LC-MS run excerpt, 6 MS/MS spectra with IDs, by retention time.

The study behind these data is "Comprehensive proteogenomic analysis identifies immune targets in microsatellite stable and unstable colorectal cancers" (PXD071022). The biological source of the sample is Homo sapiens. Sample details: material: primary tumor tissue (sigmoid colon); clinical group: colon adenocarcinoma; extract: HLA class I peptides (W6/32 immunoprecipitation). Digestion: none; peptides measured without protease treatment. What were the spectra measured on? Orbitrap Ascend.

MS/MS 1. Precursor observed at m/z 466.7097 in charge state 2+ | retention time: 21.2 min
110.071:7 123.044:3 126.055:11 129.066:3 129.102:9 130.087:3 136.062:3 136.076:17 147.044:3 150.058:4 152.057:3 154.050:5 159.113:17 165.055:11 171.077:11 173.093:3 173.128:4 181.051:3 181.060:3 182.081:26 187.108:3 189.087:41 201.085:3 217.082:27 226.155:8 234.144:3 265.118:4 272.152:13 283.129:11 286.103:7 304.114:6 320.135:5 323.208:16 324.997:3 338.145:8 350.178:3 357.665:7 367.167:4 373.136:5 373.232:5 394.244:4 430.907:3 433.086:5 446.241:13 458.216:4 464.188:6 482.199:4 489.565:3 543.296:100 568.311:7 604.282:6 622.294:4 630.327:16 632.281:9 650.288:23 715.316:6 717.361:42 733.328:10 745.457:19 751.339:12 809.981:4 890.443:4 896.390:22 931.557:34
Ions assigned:
y1 182.081
y2 283.129
b2 201.085
b3 338.145
b5 482.199
b7 650.288
b8 751.339
y2-H2O 265.118
y7-H2O 2+ 357.665
b3-H2O 320.135
b5-H2O 464.188
b7-H2O 632.281
b8-H2O 733.328
b8-H2O 2+ 367.167
a2 173.093
a7 622.294
imm(H) 110.071
imm(Y) 136.076
Suggested sequence: EAHSGPATY
Probability: 0.99

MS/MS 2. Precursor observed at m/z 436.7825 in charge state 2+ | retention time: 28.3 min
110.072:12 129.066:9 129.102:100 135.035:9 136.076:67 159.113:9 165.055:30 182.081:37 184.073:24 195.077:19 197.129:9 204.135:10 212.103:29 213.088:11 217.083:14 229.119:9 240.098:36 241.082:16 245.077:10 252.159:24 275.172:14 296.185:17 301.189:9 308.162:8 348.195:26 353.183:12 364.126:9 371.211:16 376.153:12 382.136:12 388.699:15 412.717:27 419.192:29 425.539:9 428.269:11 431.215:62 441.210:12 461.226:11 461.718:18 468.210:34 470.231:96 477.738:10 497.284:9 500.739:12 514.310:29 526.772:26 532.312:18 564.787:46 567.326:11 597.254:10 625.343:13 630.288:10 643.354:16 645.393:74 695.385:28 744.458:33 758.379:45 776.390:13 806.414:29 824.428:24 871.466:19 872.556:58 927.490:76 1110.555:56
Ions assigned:
y2 204.135
y3 275.172
y6 532.312
y7 645.393
y8 744.458
y1-H2O 129.102
p-NH3 2+ 428.269
p 872.556
Suggested sequence: KVLGSIAGK
Probability: 0.90

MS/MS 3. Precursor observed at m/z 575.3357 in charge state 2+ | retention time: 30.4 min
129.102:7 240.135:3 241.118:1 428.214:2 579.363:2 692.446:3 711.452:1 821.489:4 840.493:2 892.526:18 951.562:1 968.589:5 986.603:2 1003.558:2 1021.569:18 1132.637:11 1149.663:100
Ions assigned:
y4 579.363
y5 692.446
b7 840.493
b8 968.589
b8-NH3 951.562
p 1149.663
Suggested sequence: TELNLLRKY
Probability: 0.90
Runners-up: KEELAYLRK (confidence 0.05)

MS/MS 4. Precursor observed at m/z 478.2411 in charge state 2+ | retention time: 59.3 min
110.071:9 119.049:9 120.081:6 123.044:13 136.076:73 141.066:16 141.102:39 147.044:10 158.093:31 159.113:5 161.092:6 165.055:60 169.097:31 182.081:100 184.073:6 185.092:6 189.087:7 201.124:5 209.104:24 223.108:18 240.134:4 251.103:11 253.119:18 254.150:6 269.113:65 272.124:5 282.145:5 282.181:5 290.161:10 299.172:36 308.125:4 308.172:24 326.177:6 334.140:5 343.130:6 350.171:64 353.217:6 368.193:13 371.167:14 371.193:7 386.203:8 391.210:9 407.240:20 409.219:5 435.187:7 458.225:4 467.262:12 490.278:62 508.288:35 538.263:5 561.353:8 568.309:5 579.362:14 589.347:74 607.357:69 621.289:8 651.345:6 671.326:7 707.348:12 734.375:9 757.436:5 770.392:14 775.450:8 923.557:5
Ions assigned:
y1 182.081
y2 269.113
y7 770.392
b3 299.172
b4 386.203
y2-H2O 251.103
b3-NH3 282.145
b4-H2O 368.193
b5-H2O 467.262
b6-H2O 568.309
a2 158.093
imm(Y) 136.076
Suggested sequence: NAISVTTSY
Probability: 0.99
Likely interfering peptide: HAVVTVPAY (2+, m/z 478.76): b2 209.104, y2 253.119, b3 308.172, y3 350.171, b4 407.240, b5 508.288, b6 607.357, b8 775.450

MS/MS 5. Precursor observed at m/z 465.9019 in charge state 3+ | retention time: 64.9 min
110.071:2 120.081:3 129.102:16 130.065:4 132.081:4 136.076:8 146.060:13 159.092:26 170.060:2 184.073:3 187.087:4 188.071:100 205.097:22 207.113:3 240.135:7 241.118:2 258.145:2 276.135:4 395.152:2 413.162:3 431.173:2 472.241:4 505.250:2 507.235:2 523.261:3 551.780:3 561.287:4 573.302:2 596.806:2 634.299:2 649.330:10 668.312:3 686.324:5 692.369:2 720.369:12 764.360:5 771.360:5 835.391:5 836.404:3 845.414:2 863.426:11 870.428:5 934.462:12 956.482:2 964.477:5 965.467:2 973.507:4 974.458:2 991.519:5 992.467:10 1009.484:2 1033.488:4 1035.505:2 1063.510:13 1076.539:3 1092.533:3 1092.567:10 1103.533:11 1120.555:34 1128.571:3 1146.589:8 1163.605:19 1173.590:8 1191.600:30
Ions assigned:
y1 205.097
y2 276.135
y10 2+ 634.299
b2 258.145
b4 472.241
b8 991.519
b9 1120.555
b10 1191.600
y1-H2O 187.087
b2-H2O 240.135
b2-NH3 241.118
b8-H2O 973.507
b9-NH3 1103.533
b9-H2O 2+ 551.780
b10-H2O 1173.590
a9 1092.567
a10 1163.605
imm(Y) 136.076
imm(W) 159.092
Suggested sequence: KEVDVRYTEAW
Probability: 0.99

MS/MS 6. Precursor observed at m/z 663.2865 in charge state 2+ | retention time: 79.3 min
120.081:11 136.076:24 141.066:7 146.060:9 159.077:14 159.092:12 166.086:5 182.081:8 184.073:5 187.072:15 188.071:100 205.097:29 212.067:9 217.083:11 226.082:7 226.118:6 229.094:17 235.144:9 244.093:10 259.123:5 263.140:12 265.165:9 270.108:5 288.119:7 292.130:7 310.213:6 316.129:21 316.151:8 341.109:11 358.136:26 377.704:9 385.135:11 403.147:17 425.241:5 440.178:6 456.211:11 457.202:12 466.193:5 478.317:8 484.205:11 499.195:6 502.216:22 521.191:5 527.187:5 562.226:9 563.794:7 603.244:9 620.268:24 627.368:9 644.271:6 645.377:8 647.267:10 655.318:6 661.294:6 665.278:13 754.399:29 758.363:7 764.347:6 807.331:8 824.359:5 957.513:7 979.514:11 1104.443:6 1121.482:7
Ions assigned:
y1 205.097
y4 562.226
y5 661.294
y6 824.359
b2 187.072
b3 288.119
b4 403.147
b5 502.216
b6 665.278
b7 764.347
b10 1121.482
y2-H2O 316.129
y5-NH3 644.271
y6-NH3 807.331
b3-H2O 270.108
b4-H2O 385.135
b5-H2O 484.205
b6-H2O 647.267
b10-NH3 1104.443
a2 159.077
internal-TDV 316.151
internal-NNE 358.136
internal-VNNE 457.202
imm(Y) 136.076
imm(W) 159.092
Suggested sequence: GETDVYVNNEW
Probability: 0.99